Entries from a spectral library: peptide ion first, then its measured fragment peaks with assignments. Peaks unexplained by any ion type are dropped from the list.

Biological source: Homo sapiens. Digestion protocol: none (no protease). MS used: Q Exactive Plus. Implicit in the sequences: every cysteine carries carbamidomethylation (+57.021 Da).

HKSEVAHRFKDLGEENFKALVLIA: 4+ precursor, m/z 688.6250
{2662.426, 9%} = b23;{2549.355, 100%} = b22;{2521.368, 21%} = a22;{2337.220, 15%} = b20
{2319.187, 3%} = b20-H2O;{2224.141, 8%} = b19;{2153.085, 7%} = b18;{2006.962, 6%} = b17-H2O
{1877.922, 3%} = b16;{1335.703, 5%} = b11;{1077.058, 6%} = b18^2+;{1012.989, 6%} = b17^2+
{939.473, 4%} = b16^2+;{882.441, 3%} = b15^2+;{812.753, 6%} = b21^3+;{482.226, 3%} = b4
{266.159, 11%} = b2;{248.150, 4%} = b2-H2O;{213.161, 2%} = int. LV;{203.137, 11%} = y2
{185.164, 3%} = int. LV-CO;{120.079, 3%} = imm(F);{110.070, 11%} = imm(H);{102.054, 2%} = imm(E)
Probability: 99%